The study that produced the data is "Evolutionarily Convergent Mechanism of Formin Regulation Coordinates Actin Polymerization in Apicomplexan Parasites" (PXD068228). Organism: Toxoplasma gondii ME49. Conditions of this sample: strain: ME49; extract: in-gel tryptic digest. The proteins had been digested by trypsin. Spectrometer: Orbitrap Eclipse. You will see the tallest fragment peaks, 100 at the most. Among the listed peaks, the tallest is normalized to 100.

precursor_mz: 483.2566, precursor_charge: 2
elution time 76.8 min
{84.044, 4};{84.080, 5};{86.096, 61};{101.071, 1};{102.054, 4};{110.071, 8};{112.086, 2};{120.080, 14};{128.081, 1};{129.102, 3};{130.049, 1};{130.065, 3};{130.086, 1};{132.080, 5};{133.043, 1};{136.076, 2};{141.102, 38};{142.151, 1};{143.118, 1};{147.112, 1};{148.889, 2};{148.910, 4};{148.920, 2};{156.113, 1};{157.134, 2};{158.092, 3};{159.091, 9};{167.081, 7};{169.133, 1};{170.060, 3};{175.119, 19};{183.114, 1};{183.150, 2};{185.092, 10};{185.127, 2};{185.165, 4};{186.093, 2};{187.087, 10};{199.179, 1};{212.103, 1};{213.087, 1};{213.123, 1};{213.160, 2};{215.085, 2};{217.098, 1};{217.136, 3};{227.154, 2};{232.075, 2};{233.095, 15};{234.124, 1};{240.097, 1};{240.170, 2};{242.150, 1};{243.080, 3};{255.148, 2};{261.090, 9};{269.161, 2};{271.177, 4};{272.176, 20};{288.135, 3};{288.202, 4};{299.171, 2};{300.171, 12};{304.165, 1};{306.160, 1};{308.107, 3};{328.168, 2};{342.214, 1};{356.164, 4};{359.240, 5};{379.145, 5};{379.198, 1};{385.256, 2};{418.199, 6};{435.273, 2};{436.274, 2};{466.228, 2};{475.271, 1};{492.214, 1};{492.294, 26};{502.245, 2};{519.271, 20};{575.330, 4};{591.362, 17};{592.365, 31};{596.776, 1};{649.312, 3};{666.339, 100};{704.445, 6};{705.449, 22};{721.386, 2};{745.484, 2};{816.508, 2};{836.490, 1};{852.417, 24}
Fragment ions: y1 (175.12); y2 (288.20); y3 (359.24); y4 (519.27); y5 (666.34); y6 (852.42); b2 (300.17); y1-NH3 (158.09); y2-NH3 (271.18); y3-NH3 (342.21); y4-NH3 (502.25); y5-NH3 (649.31); y6-NH3++ (418.20); a2 (272.18); int AL-CO (157.13); int AL (185.13); int C[+57.0215]A (232.08); int FC[+57.0215] (308.11); int FC[+57.0215]A (379.15); L/I immonium (86.10); R-NH3 immonium (112.09); F immonium (120.08); C(cam) immonium (133.04); W immonium (159.09)
Assignment: LWFC[+57.0215]ALR - near certain
PTMs: carbamidomethylation on C4 | Precursor mass error: +3.5 ppm | Cleavages seen: 6 of 6 | Taxon: Toxoplasma gondii | Neutral mass: 964.499 Da
Further peaks fit a co-eluting peptide: EMIVGFLR (2+), giving b2 (261.09); y3 (435.27); y4 (492.29); y5 (591.36); y6 (704.45)